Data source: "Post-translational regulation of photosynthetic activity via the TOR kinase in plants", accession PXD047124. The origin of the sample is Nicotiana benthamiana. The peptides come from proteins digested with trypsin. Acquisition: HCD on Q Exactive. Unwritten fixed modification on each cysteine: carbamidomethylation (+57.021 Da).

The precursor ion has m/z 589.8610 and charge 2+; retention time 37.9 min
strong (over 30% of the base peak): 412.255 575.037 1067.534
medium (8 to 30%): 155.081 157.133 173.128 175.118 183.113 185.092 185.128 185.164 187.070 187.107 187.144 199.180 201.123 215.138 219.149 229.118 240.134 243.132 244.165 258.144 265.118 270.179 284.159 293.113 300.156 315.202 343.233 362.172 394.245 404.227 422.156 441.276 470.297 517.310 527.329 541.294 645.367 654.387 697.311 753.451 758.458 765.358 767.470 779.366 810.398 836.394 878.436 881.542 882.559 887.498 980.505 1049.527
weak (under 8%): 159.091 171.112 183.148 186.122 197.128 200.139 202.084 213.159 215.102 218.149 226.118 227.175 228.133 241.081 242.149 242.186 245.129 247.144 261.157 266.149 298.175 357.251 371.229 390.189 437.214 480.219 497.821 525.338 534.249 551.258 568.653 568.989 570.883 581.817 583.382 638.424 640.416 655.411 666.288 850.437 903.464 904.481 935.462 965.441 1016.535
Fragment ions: 218.149 is y2, 315.202 is y3, 412.255 is y4, 525.338 is y5, 638.424 is y6, 753.451 is y7, 881.542 is y8, 441.276 is y8 2+, 497.821 is y9 2+, 185.092 is b2, 298.175 is b3, 541.294 is b5, 654.387 is b6, 767.470 is b7, 200.139 is y2-H2O, 201.123 is y2-NH3, 394.245 is y4-H2O, 270.179 is a3, 266.149 is int(PPA), 470.297 is int(LKDL)
Top hit: [+42.0106]-AALKDLLPPAK [firm, 99%]
Formula: C55H95N13O15
Theoretical neutral mass: 1177.7071 Da
Intensity explained: 27%
Backbone bonds with an ion: 8 of 10
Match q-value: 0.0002
Neutral mass: 1177.707 Da
Order taken from the database: A1-A2, A10-K11
Likely interfering peptide: ISGLIYEETR (2+, m/z 590.82): 175.118 is y1, 258.144 is b3, 371.229 is b4, 534.249 is y4, 697.311 is y5, 810.398 is y6, 980.505 is y8, 1067.534 is y9